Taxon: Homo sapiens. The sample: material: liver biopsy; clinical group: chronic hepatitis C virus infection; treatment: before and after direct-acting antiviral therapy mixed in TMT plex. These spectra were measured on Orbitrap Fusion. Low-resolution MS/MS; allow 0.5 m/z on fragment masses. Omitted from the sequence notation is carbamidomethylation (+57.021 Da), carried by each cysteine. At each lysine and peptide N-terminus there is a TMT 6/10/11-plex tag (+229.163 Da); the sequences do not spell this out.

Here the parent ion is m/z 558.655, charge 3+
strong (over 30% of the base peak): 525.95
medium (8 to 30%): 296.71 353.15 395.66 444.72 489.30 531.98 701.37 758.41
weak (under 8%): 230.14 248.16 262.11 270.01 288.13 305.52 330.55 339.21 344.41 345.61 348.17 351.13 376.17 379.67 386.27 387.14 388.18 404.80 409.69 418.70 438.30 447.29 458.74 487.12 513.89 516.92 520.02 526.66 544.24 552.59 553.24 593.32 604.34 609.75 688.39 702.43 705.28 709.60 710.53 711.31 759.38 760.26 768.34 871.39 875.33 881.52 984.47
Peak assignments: 376.17 [y1], 489.30 [y2], 604.34 [y3], 701.37 [y4], 351.13 [y4++], 758.41 [y5], 379.67 [y5++], 871.39 [y6], 262.11 [b2++], 345.61 [b3++], 458.74 [b5++], 593.32 [b8++], 296.71 [b3-H3PO4++], 353.15 [b4-H3PO4++], 409.69 [b5-H3PO4++], 438.30 [b6-H3PO4++], 544.24 [b8-H3PO4++], 525.95 [precursor-H3PO4+++], 702.43 [y4 isotope], 759.38 [y5 isotope]
Peptide: RHS[+79.9663]LIGPDIK
Estimated probability: 0.99
Molecular formula: C66[13C]8H127N18[15N]2O21P
Calculated mass: 1672.9431 Da
Bond coverage: 8 of 9
Protein's organism: Homo sapiens
Observed mass: 1672.943 Da
Stretches of unproven order: R1-H2